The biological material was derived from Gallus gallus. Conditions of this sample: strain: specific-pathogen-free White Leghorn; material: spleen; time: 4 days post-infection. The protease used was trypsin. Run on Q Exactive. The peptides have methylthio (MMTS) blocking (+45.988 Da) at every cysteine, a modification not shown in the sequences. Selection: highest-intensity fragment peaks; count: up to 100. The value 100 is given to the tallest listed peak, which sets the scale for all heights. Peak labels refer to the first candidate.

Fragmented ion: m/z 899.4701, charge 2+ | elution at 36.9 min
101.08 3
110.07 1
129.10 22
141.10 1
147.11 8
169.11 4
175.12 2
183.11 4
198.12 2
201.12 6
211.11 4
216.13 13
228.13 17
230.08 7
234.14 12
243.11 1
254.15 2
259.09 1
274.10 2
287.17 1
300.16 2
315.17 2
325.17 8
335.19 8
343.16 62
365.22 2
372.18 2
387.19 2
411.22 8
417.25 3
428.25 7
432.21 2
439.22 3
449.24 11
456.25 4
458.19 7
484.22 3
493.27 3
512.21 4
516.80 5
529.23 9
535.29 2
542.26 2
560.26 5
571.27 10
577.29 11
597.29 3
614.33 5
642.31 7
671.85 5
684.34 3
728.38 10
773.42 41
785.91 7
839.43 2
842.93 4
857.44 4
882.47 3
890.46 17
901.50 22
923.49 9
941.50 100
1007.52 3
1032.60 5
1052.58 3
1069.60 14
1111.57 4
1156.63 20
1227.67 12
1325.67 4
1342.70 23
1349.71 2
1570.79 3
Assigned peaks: 129.10: y1-H2O; 147.11: y1; 211.11: b2-NH3; 228.13: b2; 230.08: ND internal; 234.14: y2; 243.11: QN internal; 274.10: DAS internal; 287.17: ASK internal; 300.16: IDA internal; 315.17: a3; 335.19: y3; 343.16: b3; 365.22: PAPV internal; 387.19: IDAS internal; 428.25: a4; 432.21: y4-NH3; 439.22: b4-NH3; 449.24: y4; 456.25: b4; 458.19: NDID internal; 493.27: PAPVQ internal; 571.27: b5; 577.29: y5; 642.31: b6; 671.85: y13^2; 773.42: y7; 785.91: y15^2; 839.43: b8-H2O; 842.93: y16^2; 857.44: b8; 890.46: precursor-H2O^2; 923.49: y9-H2O; 941.50: y9; 1007.52: b10-H2O; 1052.58: y10-NH3; 1069.60: y10; 1156.63: y11; 1227.67: y12; 1325.67: y13-NH3; 1342.70: y13; 1349.71: b13
Peptide call: LNDIDASKPAPVQNTSK (99%)
Mods: none
Precursor mass error: -0.7 ppm
Explained intensity: 77%
Bonds covered: 14 of 16
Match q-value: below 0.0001
Species: Gallus gallus
Neutral mass: 1796.926 Da
Residues whose order the peaks leave open: P9-A10, P11-V12